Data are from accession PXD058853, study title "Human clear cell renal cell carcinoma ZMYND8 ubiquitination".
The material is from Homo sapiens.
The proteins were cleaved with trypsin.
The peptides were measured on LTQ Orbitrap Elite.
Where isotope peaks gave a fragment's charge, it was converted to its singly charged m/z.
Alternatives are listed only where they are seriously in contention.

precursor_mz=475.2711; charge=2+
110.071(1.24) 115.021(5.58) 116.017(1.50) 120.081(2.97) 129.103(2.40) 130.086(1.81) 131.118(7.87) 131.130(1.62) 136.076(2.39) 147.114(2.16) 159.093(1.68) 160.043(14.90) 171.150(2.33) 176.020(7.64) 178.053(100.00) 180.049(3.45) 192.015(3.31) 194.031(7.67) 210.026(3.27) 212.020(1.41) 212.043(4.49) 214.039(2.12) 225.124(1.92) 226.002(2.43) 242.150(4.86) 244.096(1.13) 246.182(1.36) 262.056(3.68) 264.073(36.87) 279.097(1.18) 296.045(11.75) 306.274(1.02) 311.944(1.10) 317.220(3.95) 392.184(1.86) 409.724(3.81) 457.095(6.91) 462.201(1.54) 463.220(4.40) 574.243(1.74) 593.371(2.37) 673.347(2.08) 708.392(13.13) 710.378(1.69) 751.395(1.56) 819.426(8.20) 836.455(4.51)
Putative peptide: LQDYIAVK (99%)
Theoretical neutral mass: 948.5280 Da; Precursor error: -0.4 ppm; Protein: Small ribosomal subunit protein uS7 (RPS5, P46782); Position in protein: 35-42; Species: Homo sapiens; Measured neutral mass: 948.528 Da; Residues whose order the peaks leave open: Y4-I5
Marked peaks:
- 147.114: y1
- 246.182: y2
- 317.220: y3
- 593.371: y5
- 708.392: y6
- 836.455: y7
- 242.150: b2
- 129.103: y1-H2O
- 130.086: y1-NH3
- 819.426: y7-NH3
- 409.724: y7-H2O++
- 225.124: b2-NH3
- 136.076: immonium Y